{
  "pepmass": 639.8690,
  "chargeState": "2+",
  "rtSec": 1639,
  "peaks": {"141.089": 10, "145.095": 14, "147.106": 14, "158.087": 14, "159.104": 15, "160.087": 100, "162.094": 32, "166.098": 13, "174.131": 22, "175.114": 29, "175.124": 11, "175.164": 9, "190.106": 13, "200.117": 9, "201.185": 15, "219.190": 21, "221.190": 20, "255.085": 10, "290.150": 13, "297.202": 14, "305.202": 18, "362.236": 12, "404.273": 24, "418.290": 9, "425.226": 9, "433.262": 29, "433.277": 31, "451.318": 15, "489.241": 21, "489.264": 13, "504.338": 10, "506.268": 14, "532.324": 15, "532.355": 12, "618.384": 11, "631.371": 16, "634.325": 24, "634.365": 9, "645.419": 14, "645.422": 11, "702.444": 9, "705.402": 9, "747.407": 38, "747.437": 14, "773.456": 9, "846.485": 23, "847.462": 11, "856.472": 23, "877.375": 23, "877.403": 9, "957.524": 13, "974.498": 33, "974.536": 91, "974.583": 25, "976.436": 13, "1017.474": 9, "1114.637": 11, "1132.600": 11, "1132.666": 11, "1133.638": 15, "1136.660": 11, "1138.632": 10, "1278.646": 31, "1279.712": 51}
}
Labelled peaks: 506.27 -> y4 | 634.33 -> y6 | 747.41 -> y7 | 846.49 -> y8 | 433.28 -> b1 | 645.42 -> b3 | 702.44 -> b4 | 489.24 -> y4-NH3 | 504.34 -> a2 | 631.37 -> p-NH3++
Candidate peptides:
1. [iTRAQ8plex]-QVLGAPSFR 99%
Formula: C51[13C]7H95N16[15N]O15; Calculated mass: 1277.7399 Da; Precursor mass error: -12.8 ppm; Intensity explained: 16%; From protein: Folliculin (Flcn, Q8QZS3); Species: Mus musculus; Residues whose order the peaks leave open: P6-R9

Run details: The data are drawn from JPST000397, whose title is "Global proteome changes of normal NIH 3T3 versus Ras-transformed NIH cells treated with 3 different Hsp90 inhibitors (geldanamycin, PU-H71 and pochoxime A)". The biological source of the sample is Mus musculus. Experimental condition: material: cultured fibroblast cells; time: 24 h treatment; medium: DMEM with 10% fetal bovine serum; mixed in run: normal NIH-3T3 and Ras-transformed NIH-3T3 cells treated with vehicle (DMSO), geldanamycin, PU-H71 or pochoxime A. The sample was digested using trypsin. The spectra were recorded on TripleTOF 5600.